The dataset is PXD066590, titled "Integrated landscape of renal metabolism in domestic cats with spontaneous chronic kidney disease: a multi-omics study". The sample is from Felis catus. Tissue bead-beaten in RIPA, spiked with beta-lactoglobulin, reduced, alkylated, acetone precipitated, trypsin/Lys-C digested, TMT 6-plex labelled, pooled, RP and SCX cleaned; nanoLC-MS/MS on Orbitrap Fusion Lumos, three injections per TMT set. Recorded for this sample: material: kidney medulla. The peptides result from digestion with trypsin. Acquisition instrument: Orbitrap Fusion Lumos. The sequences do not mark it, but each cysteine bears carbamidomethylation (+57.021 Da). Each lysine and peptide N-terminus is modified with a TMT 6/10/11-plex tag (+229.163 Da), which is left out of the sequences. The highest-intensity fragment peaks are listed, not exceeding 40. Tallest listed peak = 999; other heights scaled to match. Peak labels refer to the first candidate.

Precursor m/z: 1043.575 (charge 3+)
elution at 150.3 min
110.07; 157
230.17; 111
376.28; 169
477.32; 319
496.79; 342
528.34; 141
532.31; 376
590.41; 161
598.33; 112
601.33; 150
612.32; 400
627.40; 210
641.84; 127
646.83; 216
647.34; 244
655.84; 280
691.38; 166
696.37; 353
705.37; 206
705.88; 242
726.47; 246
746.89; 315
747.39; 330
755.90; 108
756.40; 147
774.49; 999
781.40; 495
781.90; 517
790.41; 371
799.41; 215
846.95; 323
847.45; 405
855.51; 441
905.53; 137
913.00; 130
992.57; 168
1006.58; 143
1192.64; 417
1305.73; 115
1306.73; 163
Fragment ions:
110.07 → immonium H
230.17 → tag ion
376.28 → y1
477.32 → y2
496.79 → b7++
528.34 → b3
532.31 → b8++
590.41 → y3
612.32 → b9++
627.40 → b4
646.83 → b10-H2O++
647.34 → b10-H2O++ iso1
655.84 → b10++
696.37 → b11-H2O++
705.37 → b11++
705.88 → b11++ iso1
726.47 → b5
746.89 → b12-H2O++
747.39 → b12-H2O++ iso1
755.90 → b12++
756.40 → b12++ iso1
774.49 → y5
790.41 → b13-H2O++
799.41 → b13++
846.95 → b14-H2O++
847.45 → b14-H2O++ iso1
855.51 → b6
905.53 → y6
992.57 → b7
1006.58 → y7
1192.64 → y9
1305.73 → y10
1306.73 → y10 iso1
Putative peptide: GLQVVEHACSVTSLLLGETMPSITK 99%
Modified residues: only the fixed ones
Formula: C131[13C]8H236N32[15N]2O42S2
Matched intensity: 84%
Bonds covered: 19 of 24
Protein match: methylmalonate-semialdehyde dehydrogenase (CoA acylating) (ALDH6A1, A0ABI8AAA9)
Location: 176-200
Organism: Felis catus
Observed mass: 3127.703 Da